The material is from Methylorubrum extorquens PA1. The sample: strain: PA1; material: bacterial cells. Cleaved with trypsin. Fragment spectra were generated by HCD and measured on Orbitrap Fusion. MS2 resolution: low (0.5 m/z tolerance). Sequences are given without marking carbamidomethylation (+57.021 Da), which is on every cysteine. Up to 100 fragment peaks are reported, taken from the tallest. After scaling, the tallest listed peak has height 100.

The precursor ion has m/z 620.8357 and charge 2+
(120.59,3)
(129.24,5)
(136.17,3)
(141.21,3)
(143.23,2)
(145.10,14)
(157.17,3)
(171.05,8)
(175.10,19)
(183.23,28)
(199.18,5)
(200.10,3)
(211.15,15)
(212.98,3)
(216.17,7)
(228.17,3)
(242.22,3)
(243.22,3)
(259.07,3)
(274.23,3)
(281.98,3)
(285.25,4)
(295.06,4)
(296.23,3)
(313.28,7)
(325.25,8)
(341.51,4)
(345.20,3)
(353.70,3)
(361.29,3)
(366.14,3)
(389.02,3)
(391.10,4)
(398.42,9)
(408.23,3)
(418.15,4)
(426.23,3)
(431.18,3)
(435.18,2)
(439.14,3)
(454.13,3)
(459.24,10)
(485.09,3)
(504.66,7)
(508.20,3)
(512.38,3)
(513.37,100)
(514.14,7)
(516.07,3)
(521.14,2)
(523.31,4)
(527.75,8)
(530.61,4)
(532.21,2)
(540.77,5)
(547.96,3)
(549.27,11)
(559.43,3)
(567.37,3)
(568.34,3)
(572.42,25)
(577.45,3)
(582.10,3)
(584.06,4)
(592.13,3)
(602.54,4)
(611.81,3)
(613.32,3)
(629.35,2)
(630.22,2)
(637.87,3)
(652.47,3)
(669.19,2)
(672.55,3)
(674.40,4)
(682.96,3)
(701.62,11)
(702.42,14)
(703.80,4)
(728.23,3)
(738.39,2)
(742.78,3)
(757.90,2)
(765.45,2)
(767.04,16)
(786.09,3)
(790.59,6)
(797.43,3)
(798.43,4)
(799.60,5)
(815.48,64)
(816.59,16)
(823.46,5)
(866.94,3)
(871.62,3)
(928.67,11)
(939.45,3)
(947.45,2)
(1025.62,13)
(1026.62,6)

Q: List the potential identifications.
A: SGAPINEINAVR
Probability correct: 99%

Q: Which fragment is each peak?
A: {"y9^2+": 513.37, "y7": 815.48, "y5": 572.42, "y1": 175.10, "y7 iso1": 816.59, "b2": 145.10, "y9": 1025.62, "y8": 928.67, "y10^2+": 549.27, "y6": 701.62, "y4": 459.24, "a5": 398.42, "b3": 216.17, "b4": 313.28, "y9 iso1": 1026.62, "b6-NH3": 523.31, "y7-NH3": 798.43, "a4": 285.25, "y3": 345.20, "y1-H2O": 157.17, "y2": 274.23, "b5": 426.23, "y7-H2O": 797.43, "b8-NH3": 765.45}

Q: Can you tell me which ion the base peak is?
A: At m/z 513.37: y9^2+, corresponding to the last 9 residues (PINEINAVR), charge 2+.